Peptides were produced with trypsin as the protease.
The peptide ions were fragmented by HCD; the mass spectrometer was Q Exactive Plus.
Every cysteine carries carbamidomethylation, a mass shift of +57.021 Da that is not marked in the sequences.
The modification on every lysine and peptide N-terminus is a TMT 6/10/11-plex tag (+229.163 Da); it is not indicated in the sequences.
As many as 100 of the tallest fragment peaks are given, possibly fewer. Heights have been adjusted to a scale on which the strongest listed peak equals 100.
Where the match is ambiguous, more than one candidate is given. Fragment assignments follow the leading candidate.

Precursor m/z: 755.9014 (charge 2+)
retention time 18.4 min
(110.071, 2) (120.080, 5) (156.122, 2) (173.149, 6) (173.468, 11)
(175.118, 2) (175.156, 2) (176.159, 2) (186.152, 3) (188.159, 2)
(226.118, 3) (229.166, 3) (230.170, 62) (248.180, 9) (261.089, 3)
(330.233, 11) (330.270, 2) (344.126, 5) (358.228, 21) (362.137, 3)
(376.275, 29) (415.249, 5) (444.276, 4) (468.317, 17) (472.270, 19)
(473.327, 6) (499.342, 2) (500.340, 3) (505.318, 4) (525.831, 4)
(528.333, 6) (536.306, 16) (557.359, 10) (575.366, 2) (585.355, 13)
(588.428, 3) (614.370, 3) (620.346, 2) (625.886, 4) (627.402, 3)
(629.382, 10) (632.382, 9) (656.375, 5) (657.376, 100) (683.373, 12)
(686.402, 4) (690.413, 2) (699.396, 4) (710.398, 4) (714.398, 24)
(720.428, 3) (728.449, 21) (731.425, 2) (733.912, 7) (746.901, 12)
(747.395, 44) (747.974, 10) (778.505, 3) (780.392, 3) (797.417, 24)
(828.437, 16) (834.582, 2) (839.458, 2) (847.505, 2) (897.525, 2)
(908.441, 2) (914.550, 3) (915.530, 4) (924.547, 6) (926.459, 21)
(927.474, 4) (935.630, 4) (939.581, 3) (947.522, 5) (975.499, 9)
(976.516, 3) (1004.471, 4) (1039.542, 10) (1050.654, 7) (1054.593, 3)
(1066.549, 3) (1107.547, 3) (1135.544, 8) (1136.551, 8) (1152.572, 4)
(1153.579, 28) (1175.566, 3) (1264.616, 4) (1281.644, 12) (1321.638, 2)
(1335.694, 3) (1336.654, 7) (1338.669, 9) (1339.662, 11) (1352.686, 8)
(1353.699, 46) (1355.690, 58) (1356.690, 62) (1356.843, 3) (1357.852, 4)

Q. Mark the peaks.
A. {"376.275": "y1 +K", "536.306": "y2 +C", "683.373": "y3 +F", "797.417": "y4 +N", "926.459": "y5 +E", "1039.542": "y6 +L", "1153.579": "y7 +N", "358.228": "b1 +Q", "472.270": "b2 +N", "585.355": "b3 +L", "714.398": "b4 +E", "828.437": "b5 +N", "975.499": "b6 +F", "1135.544": "b7 +C", "780.392": "y4-NH3", "908.441": "y5-H2O", "1136.551": "y7-NH3", "330.233": "a1", "444.276": "a2", "557.359": "a3", "686.402": "a4", "1107.547": "a7", "746.901": "p-H2O++", "747.395": "p-NH3++", "120.080": "F immonium", "230.170": "intact tag"}

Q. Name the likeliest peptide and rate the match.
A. QNLENFCK
Est. probability: 0.90

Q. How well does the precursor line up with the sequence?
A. From the calculated m/z, 755.9080, an error of -8.8 ppm follows.

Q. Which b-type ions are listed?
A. b1, b2, b3, b4, b5, b6 and b7.